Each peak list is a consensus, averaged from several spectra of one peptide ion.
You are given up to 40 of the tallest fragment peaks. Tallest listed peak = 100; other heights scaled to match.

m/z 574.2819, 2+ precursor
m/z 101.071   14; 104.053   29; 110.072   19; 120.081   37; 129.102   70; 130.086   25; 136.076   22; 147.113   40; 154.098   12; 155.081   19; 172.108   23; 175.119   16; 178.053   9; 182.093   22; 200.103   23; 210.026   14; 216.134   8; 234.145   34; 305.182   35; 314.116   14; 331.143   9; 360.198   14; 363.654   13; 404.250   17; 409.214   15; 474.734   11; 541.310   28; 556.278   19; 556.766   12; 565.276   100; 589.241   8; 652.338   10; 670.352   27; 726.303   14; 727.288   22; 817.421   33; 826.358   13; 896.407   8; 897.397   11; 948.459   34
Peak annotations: 147.113 = y1 +K, 234.145 = y2 +S, 305.182 = y3 +A, 404.250 = y4 +V, 541.310 = y5 +H, 670.352 = y6 +E, 817.421 = y7 +F, 409.214 = y7^2+, 948.459 = y8 +M, 474.734 = y8^2+, 200.103 = b2 +QA, 331.143 = b3 +M, 129.102 = y1-H2O, 130.086 = y1-NH3, 216.134 = y2-H2O, 652.338 = y6-H2O, 182.093 = b2-H2O, 314.116 = b3-NH3, 589.241 = b5-H2O, 726.303 = b6-H2O, 727.288 = b6-NH3, 363.654 = b6-H2O^2+, 826.358 = b7-NH3, 896.407 = b8-H2O, 897.397 = b8-NH3, 101.071 = a1, 172.108 = a2, 565.276 = precursor-H2O^2+, 104.053 = imm(M), 110.072 = imm(H), 120.081 = imm(F)
Best match: QAMFEHVASK (prob. 99%)
PTMs: none; Molecular formula: C50H78N14O15S; Calculated monoisotopic mass: 1146.5492 Da; Intensity explained: 85%; Residues the ladder does not order: Q1-A2

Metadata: The sample was obtained from Escherichia coli. Precursors were fragmented using HCD.